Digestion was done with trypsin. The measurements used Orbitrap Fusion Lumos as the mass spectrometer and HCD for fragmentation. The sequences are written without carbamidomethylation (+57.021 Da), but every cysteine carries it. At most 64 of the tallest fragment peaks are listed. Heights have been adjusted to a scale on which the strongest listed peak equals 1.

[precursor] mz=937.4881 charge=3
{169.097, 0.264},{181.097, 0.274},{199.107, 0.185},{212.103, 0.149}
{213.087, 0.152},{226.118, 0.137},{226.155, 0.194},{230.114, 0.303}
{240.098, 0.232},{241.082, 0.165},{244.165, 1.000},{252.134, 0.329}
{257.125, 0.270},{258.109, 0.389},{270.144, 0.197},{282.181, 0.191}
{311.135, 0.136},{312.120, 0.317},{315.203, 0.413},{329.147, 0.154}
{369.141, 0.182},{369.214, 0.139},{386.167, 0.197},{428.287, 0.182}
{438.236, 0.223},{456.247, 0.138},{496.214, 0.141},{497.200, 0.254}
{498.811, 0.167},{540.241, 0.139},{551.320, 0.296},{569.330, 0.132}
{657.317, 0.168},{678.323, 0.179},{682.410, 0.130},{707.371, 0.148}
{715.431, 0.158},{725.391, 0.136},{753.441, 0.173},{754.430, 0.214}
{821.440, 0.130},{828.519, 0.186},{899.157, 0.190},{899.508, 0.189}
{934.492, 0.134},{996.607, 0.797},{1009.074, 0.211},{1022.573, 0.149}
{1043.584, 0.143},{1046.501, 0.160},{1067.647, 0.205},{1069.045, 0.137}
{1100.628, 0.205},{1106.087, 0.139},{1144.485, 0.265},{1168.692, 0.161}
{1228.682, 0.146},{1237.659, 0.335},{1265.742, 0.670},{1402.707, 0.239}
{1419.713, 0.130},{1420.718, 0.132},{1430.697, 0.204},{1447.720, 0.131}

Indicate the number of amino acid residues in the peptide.
27 residues long.

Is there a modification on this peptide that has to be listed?
Yes, it is modified: phosphorylation on S7.

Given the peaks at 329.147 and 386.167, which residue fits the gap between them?
The spacing of 57.020 matches glycine (G), whose residue mass is 57.021.

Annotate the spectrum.
244.17 → y2 +PK
315.20 → y3 +A
428.29 → y4 +I
715.43 → y7 +SSI
828.52 → y8 +L
996.61 → y10 +PA
498.81 → y10^2+
1067.65 → y11 +A
1168.69 → y12 +T
1265.74 → y13 +P
1009.07 → y20^2+
258.11 → b2 +QE
329.15 → b3 +A
386.17 → b4 +G
226.16 → y2-18
1043.58 → y21-98^2+
240.10 → b2-18
241.08 → b2-17
311.14 → b3-18
312.12 → b3-17
369.14 → b4-17
496.21 → b5-18
497.20 → b5-17
1144.49 → b10-17
1447.72 → b14-98
230.11 → a2
169.10 → internal AP
181.10 → internal PT-18
199.11 → internal PT
212.10 → internal PN
252.13 → internal PTA-18
257.13 → internal AGQ
270.14 → internal PTA
282.18 → internal PAL
369.21 → internal VPTA
438.24 → internal PTAPA
456.25 → internal PALSS
551.32 → internal PTAPAL
569.33 → internal PALSSI

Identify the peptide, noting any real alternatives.
QEAGQIS(ph)PNRPTSVPTAPALSSIIAPK (confidence 98%)

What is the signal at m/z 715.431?
m/z 715.431 is identified as y7, representing the last 7 residues (SSIIAPK), charge 1+.